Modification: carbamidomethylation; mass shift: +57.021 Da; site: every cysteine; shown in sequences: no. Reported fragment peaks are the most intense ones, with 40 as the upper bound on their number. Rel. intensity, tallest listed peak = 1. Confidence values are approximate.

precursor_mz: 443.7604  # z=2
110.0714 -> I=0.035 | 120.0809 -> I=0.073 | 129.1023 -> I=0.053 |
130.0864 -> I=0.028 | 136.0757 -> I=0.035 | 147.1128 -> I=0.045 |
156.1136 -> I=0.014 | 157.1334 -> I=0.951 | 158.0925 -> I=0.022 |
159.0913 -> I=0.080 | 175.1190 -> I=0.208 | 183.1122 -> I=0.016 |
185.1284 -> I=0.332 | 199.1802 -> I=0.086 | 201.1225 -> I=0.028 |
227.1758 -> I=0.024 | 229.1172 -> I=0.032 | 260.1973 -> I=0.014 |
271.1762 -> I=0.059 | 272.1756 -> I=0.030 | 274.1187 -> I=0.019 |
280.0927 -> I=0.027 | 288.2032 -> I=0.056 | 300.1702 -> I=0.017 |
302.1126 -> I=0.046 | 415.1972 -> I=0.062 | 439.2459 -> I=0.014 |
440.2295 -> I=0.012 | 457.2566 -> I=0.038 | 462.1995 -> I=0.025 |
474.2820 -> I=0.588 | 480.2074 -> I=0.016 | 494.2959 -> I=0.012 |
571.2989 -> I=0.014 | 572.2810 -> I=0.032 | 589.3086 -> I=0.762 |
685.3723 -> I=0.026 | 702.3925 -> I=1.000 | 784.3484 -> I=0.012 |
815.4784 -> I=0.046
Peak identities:
  702.3925 y5
  157.1334 a2
  589.3086 y4
  474.2820 y3
  185.1284 b2
  175.1190 y1
  199.1802 int. LI-CO
  159.0913 imm(W)
  415.1972 int. IDW
  271.1762 y2-NH3
  288.2032 y2
  302.1126 int. DW
  815.4784 y6
  457.2566 y3-NH3
  572.2810 y4-NH3
  229.1172 int. ID
  272.1756 int. WI-CO
  201.1225 int. ID-CO
  685.3723 y5-NH3
  227.1758 int. LI
  158.0925 y1-NH3
  274.1187 int. DW-CO
  300.1702 int. WI
  571.2989 y4-H2O
Leading candidate: ALIDWIR - 99%
Modified residues: none; Precursor mass error: -1.1 ppm; Intensity explained: 91%; Bonds covered: 6 of 6; From protein: Carboxypeptidase D (Cpd, O89001); Position in protein: 239-245; Organism: Mus musculus; Neutral mass: 885.506 Da

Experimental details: Material from Mus musculus was analysed. The sample: genotype: wild type; material: forebrain; extract: integral membrane fraction (carbonate-extracted); time: adult. enzyme=trypsin.